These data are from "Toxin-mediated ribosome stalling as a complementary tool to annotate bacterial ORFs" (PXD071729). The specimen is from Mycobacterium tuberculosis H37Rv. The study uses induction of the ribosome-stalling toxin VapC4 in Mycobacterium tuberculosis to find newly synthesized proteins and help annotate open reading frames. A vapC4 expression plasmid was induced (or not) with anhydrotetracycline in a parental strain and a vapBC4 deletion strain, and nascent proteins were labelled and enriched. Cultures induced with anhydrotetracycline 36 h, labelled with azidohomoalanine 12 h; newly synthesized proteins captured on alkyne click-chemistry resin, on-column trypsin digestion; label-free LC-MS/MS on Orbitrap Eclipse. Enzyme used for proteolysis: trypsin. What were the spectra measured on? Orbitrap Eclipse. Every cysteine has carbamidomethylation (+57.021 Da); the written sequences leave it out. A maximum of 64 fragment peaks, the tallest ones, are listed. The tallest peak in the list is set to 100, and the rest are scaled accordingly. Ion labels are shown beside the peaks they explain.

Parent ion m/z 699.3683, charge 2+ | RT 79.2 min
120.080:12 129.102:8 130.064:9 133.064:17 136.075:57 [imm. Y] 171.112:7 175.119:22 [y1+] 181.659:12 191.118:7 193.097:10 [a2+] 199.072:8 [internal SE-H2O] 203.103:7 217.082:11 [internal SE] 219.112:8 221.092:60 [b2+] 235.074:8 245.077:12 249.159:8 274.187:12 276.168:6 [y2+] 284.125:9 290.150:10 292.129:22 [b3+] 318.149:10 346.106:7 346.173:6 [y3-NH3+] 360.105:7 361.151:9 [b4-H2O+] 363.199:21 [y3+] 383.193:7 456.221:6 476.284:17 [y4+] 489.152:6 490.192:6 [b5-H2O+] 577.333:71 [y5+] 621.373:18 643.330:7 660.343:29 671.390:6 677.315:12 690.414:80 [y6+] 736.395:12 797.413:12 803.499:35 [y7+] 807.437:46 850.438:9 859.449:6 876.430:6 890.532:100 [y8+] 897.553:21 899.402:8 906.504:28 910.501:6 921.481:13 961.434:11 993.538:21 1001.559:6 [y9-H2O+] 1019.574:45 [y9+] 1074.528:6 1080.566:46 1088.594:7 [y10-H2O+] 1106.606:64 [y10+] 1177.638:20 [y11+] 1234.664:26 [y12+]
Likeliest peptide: YGASESLITLSTR 99%
Modified residues: none; Precursor error: +1.6 ppm; Bond coverage: 12 of 12; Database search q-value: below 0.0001
Probably co-isolated: VAM(+15.99)SSVADYLAVR, charge 2, m/z 699.36; its peaks: b2+ 171.112, y2+ 274.187, b3+ 318.149, y5+ 621.373, y6+ 736.395, y7+ 807.437, y8+ 906.504, y9+ 993.538, y10+ 1080.566